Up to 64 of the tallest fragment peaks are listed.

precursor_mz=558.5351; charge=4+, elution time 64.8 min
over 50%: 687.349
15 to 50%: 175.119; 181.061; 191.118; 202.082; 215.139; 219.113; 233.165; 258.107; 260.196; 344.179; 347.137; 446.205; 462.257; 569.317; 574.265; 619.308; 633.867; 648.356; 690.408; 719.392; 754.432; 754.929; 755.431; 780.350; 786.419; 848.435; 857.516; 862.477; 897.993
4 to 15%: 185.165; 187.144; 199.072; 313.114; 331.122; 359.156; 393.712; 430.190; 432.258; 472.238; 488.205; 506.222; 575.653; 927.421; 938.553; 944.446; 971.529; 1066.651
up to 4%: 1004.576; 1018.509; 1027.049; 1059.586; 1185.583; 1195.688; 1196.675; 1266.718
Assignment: HAVDEEVFKNTLEASVSDLK
Confidence: 90%
Calculated monoisotopic mass: 2230.1117 Da
Bond coverage: 7 of 19
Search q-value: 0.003
Precursor neutral mass: 2230.111 Da
Stretches of unproven order: H1-V7, K9-L12, S15-V16, S17-D18, L19-K20
Peak labels: 260.196 y2+, 462.257 y4+, 648.356 y6+, 719.392 y7+, 848.435 y8+, 780.350 b7+, 927.421 b8+

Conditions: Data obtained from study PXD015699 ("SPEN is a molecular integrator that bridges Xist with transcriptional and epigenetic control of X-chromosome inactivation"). Origin (species): Mus musculus. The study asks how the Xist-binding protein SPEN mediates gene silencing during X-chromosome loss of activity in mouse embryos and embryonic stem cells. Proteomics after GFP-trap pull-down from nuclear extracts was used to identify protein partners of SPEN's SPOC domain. Experimental condition: material: nuclear extract; extract: GFP-trap immunoprecipitate. Digestion: trypsin. Data were collected with HCD fragmentation on Q Exactive HF-X.